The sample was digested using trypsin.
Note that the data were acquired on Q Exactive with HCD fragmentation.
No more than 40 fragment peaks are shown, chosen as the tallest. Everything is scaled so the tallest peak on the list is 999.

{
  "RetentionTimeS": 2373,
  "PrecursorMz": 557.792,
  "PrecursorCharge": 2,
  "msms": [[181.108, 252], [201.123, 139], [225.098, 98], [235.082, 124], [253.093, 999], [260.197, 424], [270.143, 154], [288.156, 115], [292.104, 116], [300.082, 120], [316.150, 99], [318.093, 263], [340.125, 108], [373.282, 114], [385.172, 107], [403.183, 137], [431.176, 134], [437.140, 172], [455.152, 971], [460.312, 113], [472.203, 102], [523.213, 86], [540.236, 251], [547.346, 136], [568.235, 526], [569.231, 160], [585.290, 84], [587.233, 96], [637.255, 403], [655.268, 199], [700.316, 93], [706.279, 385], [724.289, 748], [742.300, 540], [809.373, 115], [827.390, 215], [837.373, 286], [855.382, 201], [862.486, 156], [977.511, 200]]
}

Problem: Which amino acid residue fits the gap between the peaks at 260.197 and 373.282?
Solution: Difference 113.085, in line with leucine or isoleucine (L/I) (residue mass 113.084).

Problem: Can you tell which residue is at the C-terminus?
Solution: The residue is lysine (K).

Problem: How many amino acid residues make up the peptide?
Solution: 10 amino acid residues.

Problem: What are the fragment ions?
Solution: y2 = 260.20, y3 = 373.28, y4 = 460.31, y5 = 547.35, y8 = 862.49, y9 = 977.51, b2 = 253.09, b3 = 340.13, b4 = 455.15, b5 = 568.24, b6 = 655.27, b7 = 742.30, b8 = 855.38, b2-H2O = 235.08, b4-H2O = 437.14, b6-H2O = 637.26, b7-H2O = 724.29, b8-H2O = 837.37, a2 = 225.10, a8 = 827.39, internal-IS = 201.12, internal-ISS-H2O = 270.14, internal-ISS = 288.16, internal-DSD-H2O = 300.08, internal-SDI = 316.15, internal-DSD = 318.09, internal-SDIS = 403.18, internal-DSDI = 431.18

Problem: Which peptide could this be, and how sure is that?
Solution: HDSDISSLLK
How sure: 99%

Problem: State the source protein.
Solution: Histone H2A (LMXM_21_0920, E9AV77), residues 91 to 100.

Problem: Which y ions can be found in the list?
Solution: y2, y3, y4, y5, y8 and y9.